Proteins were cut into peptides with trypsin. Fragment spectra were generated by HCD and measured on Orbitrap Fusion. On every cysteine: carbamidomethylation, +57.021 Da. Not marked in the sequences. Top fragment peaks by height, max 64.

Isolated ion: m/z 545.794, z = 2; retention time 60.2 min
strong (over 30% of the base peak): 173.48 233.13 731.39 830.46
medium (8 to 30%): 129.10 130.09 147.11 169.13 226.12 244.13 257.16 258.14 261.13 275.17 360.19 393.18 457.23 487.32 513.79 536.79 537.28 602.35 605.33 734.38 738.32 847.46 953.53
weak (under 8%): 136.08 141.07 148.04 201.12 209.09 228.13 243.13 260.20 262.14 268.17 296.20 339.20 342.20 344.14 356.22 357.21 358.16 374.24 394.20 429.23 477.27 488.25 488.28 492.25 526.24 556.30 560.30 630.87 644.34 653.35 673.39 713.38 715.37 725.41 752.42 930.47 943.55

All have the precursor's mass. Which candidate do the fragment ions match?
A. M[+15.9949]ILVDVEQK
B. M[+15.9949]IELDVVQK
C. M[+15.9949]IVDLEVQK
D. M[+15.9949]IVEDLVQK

D, peptide M[+15.9949]IVEDLVQK.

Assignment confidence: 0.99
Peak labels: 129.10 [y1-H2O], 130.09 [y1-NH3], 147.11 [y1], 228.13 [internal VQ], 233.13 [a2], 257.16 [y2-H2O], 258.14 [y2-NH3], 261.13 [b2], 275.17 [y2], 296.20 [b3-CH4SO], 342.20 [internal IVE], 344.14 [internal VED], 357.21 [y3-NH3], 358.16 [internal EDL], 360.19 [b3], 374.24 [y3], 457.23 [internal IVED], 487.32 [y4], 513.79 [prec-CH4SO²⁺], 536.79 [prec-H2O²⁺], 537.28 [prec-NH3²⁺], 602.35 [y5], 653.35 [b6-CH4SO], 713.38 [y6-H2O], 731.39 [y6], 752.42 [b7-CH4SO], 830.46 [y7], 943.55 [y8]
Apparently also in the isolation window: DKLELVMDK, charge 2, m/z 545.79; its peaks: 244.13 [b2], 262.14 [y2], 393.18 [y3], 492.25 [y4], 605.33 [y5], 734.38 [y6], 847.46 [y7]